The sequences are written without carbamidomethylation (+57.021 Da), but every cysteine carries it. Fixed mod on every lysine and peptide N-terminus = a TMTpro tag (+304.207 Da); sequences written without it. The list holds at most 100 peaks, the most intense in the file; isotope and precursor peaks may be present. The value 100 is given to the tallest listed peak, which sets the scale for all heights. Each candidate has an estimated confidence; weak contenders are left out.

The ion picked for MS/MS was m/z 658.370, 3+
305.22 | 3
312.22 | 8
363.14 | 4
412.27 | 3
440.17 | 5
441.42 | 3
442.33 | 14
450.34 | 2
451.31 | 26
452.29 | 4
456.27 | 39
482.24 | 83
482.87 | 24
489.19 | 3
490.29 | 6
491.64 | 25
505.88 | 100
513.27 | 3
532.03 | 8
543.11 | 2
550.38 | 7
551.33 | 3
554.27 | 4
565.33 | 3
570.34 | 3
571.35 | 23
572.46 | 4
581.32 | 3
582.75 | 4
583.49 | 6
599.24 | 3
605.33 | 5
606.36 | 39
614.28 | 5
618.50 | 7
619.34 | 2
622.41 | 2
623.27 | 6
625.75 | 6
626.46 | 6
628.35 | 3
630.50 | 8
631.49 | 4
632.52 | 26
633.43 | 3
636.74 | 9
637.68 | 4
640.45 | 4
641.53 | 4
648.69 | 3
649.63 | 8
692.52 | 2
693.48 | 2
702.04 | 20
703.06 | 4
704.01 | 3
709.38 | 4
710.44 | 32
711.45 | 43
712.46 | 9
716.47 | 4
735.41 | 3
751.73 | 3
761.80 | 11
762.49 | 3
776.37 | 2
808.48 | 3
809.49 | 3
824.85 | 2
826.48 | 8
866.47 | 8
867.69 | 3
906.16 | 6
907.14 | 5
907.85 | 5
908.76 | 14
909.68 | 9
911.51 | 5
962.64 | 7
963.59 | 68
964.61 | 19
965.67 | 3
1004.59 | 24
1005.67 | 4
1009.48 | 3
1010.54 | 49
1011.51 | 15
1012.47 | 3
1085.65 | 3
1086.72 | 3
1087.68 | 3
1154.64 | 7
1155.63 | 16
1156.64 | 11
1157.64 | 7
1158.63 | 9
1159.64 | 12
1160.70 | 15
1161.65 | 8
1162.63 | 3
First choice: EHPGWVPGVCVK
Reliability: 0.99
Other candidates: none
Monoisotopic mass: 1972.0850 Da
Cleavages seen: 8 of 11
Protein match: Retinal-specific phospholipid-transporting ATPase ABCA4 (ABCA4, P78363)
Position in protein: 921-932
Protein's organism: Homo sapiens
Fragment assignments: 451.31 y1+; 452.29 y1+ isotope; 456.27 b5++; 482.24 y6++; 505.88 b6++; 550.38 y2+; 551.33 y2+ isotope; 571.35 b2+; 572.46 b2+ isotope; 632.52 b9++; 702.04 y10++; 710.44 y3+; 809.49 y4+; 866.47 y5+; 911.51 b5+; 963.59 y6+; 964.61 y6+ isotope; 1010.54 b6+; 1011.51 b6+ isotope

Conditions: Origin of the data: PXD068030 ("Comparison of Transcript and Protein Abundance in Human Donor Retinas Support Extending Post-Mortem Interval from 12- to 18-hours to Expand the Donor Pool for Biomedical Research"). The specimen is from Homo sapiens. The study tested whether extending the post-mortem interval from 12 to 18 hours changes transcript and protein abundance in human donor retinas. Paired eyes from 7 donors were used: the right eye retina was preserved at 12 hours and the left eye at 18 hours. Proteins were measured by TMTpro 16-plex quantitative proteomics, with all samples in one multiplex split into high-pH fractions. Sample conditions: material: retina (macular punch inferior to fovea); mixed in multiplex: post-mortem interval 12 h and 18 h, 7 donors; fraction: high pH fraction 30% acetonitrile. The proteins had been digested by trypsin. Setup: Orbitrap Eclipse, CID. Expect fragment mass errors of up to 0.5 m/z.